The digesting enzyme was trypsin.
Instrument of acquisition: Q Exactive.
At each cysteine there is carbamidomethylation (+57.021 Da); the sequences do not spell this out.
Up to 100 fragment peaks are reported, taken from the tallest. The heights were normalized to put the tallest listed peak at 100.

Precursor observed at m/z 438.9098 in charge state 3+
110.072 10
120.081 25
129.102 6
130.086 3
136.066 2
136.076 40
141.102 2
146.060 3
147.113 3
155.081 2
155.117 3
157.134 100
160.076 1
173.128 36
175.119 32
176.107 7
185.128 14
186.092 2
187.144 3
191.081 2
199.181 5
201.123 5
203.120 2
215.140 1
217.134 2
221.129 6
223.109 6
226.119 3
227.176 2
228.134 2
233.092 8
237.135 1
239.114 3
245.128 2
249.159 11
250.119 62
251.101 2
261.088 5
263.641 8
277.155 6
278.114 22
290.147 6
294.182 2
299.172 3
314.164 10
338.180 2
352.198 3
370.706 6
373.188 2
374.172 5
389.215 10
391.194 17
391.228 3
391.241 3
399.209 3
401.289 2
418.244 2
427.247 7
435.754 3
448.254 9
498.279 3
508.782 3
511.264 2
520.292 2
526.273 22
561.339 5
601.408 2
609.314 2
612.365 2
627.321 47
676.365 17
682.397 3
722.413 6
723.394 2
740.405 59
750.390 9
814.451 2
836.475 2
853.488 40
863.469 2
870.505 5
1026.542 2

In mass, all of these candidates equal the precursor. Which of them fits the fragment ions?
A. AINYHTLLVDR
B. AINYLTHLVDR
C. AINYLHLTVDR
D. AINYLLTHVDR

Candidate D, AINYLLTHVDR.

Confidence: 0.99
Peak identities: 175.12 -> y1, 290.15 -> y2, 389.22 -> y3, 526.27 -> y4, 263.64 -> y4 2+, 627.32 -> y5, 314.16 -> y5 2+, 740.41 -> y6, 370.71 -> y6 2+, 853.49 -> y7, 427.25 -> y7 2+, 508.78 -> y8 2+, 185.13 -> b2, 299.17 -> b3, 609.31 -> y5-H2O, 418.24 -> y7-H2O 2+, 157.13 -> a2, 187.14 -> int LT-CO, 199.18 -> int LL-CO, 215.14 -> int LT, 227.18 -> int LL, 228.13 -> int IN, 237.14 -> int HV, 239.11 -> int TH, 249.16 -> int YL-CO, 250.12 -> int NY-CO, 277.16 -> int YL, 278.11 -> int NY, 338.18 -> int THV, 352.20 -> int LTH, 110.07 -> Imm-H, 136.08 -> Imm-Y